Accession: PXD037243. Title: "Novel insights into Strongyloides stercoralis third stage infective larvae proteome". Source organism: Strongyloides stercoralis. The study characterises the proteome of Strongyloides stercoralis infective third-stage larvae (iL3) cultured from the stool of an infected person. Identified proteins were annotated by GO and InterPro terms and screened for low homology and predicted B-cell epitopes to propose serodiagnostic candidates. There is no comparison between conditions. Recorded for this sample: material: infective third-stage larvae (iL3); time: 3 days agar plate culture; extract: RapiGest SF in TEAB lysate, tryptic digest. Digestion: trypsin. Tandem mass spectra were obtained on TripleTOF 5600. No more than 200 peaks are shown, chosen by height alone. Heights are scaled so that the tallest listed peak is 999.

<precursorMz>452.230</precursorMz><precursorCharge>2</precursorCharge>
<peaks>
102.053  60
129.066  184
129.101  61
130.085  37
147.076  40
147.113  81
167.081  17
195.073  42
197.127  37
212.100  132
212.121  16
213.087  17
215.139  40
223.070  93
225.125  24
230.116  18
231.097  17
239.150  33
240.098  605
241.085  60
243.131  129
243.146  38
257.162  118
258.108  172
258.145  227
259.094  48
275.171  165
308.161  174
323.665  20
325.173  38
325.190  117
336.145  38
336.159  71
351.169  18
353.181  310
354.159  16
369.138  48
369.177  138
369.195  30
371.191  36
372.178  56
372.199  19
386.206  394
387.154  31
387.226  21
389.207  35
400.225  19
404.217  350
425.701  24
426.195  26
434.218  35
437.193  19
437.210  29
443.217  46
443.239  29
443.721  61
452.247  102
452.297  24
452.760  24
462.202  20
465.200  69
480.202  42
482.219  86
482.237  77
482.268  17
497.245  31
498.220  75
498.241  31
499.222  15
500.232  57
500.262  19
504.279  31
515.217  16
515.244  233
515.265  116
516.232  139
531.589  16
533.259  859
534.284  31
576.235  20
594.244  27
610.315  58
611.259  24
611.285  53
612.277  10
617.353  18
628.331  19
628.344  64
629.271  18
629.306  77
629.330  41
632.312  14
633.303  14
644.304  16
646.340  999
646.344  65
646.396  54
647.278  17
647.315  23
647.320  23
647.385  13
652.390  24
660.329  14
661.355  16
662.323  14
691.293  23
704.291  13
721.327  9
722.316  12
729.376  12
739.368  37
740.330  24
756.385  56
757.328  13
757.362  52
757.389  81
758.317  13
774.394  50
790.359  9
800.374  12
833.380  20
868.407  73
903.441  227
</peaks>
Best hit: EQLEEQK
Confidence in the match: very strong, 99%
Modifications: none; Formula: C37H62N10O16; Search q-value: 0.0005; Observed mass: 902.445 Da; Order not shown by the fragments: none
Annotated peaks: [(129.10, "y1-H2O"), (130.09, "y1-NH3"), (147.11, "y1"), (215.14, "internal-LE-CO"), (230.12, "a2"), (231.10, "internal-EE-CO"), (240.10, "b2-H2O"), (241.09, "b2-NH3"), (243.13, "internal-LE"), (257.16, "y2-H2O"), (258.11, "b2"), (258.15, "y2-NH3"), (259.09, "internal-EE"), (275.17, "y2"), (353.18, "b3-H2O"), (354.16, "b3-NH3"), (371.19, "b3"), (372.18, "internal-LEE"), (386.21, "y3-H2O"), (404.22, "y3"), (443.22, "p-H2O 2+"), (482.22, "b4-H2O"), (500.23, "b4"), (515.24, "y4-H2O"), (516.23, "y4-NH3"), (533.26, "y4"), (611.26, "b5-H2O"), (628.33, "y5-H2O"), (629.27, "b5"), (629.31, "y5-NH3"), (646.34, "y5"), (756.39, "y6-H2O"), (757.33, "b6"), (757.36, "y6-NH3"), (774.39, "y6"), (903.44, "p")]